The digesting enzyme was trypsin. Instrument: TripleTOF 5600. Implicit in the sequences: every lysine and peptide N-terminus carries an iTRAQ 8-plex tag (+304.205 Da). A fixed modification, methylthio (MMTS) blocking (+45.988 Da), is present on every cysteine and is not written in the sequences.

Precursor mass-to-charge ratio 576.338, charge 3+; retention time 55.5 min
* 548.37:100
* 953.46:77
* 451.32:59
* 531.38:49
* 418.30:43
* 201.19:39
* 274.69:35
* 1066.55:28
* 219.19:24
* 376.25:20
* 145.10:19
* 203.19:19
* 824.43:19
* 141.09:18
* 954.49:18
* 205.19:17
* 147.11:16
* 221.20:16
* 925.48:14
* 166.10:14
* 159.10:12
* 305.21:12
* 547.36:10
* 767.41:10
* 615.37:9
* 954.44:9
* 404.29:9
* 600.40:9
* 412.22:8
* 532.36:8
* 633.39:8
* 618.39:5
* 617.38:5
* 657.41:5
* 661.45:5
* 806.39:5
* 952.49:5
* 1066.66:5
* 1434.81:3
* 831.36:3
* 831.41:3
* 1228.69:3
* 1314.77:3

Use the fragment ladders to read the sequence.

At charge 3+, a precursor m/z of 576.338 gives a neutral mass of 1725.992 Da.

Beginning at water plus a proton (19.018), read the y ions from the C-terminus:
y1 451.32: +432.30 = K(+304.21)
y2 548.37: +97.05 = P
y3 661.45: +113.08 = L/I
The whole peptide (MH+) lies 1065.55 above the last y ion, matching a gap of unknown composition

Take a proton (1.007) as the start and read the b series from the N-terminus:
b1 418.30: +417.29 = L/I with the terminal +304.21
b2 531.38: +113.08 = L/I
b4 767.41: +236.03 = maybe C(+45.99) + S; order not shown
b5 824.43: +57.02 = G
b6 953.46: +129.03 = E
b7 1066.55: +113.09 = L/I
MH+ less water exceeds the last b ion by 642.44, corresponding to a gap of unknown composition

That gives LL<gap 236.03>GELLPK; these steps do not settle the rest. L = Leu or Ile.

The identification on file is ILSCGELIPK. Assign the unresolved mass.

Gap 236.03 -> SC[Methylthio] (236.029)
Total: 1725.998 Da calculated, 1725.992 Da from the precursor.

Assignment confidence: very high
Fragment matches:
305.21	whole tag
418.30	b1
451.32	y1
531.38	b2
548.37	y2
600.40	b3-H2O
661.45	y3
767.41	b4
824.43	b5
925.48	a6
953.46	b6
1066.55	b7